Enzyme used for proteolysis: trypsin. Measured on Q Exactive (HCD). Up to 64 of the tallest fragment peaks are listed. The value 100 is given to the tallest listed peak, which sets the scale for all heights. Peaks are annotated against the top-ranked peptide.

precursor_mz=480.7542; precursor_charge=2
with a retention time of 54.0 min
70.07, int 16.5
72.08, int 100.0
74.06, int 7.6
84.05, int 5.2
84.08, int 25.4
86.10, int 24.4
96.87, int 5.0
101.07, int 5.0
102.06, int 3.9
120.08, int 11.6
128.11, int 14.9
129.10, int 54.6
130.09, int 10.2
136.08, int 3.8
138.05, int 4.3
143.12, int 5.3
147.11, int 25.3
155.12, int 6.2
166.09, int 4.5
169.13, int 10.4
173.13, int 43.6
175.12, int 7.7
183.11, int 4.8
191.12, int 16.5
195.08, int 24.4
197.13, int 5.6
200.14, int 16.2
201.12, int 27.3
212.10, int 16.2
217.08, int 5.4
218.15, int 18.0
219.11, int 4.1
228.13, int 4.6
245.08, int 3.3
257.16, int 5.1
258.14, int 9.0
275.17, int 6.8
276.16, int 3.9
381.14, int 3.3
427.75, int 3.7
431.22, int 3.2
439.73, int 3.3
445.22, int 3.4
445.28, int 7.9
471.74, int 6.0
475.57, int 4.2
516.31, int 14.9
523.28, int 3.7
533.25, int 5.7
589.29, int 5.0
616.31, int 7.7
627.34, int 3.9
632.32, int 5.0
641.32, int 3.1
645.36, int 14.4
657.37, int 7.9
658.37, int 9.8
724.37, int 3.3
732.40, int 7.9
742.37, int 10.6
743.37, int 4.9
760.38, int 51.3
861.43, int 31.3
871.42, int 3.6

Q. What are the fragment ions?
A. [(147.11, "y1"), (275.17, "y2"), (445.28, "y4"), (516.31, "y5"), (645.36, "y6"), (760.38, "y7"), (861.43, "y8"), (431.22, "y8²⁺"), (201.12, "b2"), (129.10, "y1-H2O"), (130.09, "y1-NH3"), (257.16, "y2-H2O"), (258.14, "y2-NH3"), (627.34, "y6-H2O"), (742.37, "y7-H2O"), (183.11, "b2-H2O"), (173.13, "a2"), (217.08, "int(TD)"), (245.08, "int(DE)"), (72.08, "Imm-V"), (74.06, "Imm-T"), (84.05, "Imm-E-H2O"), (84.08, "Imm-K-NH3"), (86.10, "Imm-L/I"), (101.07, "Imm-Q"), (102.06, "Imm-E")]

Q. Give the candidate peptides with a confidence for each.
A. VTDEAGLQK (very strong, 99%)

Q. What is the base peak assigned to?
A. m/z 72.08 is identified as Imm-V, representing the immonium ion of valine.

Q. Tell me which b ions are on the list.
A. b2.

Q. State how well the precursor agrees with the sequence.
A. That is an error of +1.5 ppm, since the calculated m/z is 480.7535.

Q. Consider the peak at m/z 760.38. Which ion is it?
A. That peak, m/z 760.38, is y7: the last 7 residues (DEAGLQK), charge 1+.